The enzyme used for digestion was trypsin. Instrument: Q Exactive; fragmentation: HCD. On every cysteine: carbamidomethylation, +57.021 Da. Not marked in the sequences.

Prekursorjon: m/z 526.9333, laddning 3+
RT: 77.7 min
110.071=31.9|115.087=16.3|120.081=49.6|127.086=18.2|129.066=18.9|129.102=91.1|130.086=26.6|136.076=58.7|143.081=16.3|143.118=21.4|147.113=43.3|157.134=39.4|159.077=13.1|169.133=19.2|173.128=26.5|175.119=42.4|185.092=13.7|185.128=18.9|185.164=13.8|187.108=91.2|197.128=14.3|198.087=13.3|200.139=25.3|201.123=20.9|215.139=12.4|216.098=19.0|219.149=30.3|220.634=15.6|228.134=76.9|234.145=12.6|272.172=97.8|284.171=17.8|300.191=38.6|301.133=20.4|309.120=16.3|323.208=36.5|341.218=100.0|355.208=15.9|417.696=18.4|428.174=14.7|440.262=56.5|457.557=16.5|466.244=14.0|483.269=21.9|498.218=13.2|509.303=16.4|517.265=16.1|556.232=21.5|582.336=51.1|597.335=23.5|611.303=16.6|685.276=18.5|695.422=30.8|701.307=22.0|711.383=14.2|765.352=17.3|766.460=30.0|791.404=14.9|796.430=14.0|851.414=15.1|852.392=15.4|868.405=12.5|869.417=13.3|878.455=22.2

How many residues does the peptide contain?
It has 14 residues.

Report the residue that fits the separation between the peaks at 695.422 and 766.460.
Spacing 71.038 -> alanine (A), residue mass 71.037.

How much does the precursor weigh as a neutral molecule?
The value is 1577.778 Da, the product of (m/z − 1.00728) and 3.

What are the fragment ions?
immonium H 110.07
y_1-H2O 129.10
y_1-NH3 130.09
y_1 147.11
b_2 185.09
y_2 284.17
y_3 355.21
b_4 428.17
y_4-NH3 466.24
y_4 483.27
b_5 556.23
y_5 582.34
b_6 685.28
y_6 695.42
y_7 766.46

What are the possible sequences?
PSQDQEQALVQAHK 0.99

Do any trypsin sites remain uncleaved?
No site was missed.

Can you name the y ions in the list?
y1, y2, y3, y4, y5, y6 and y7.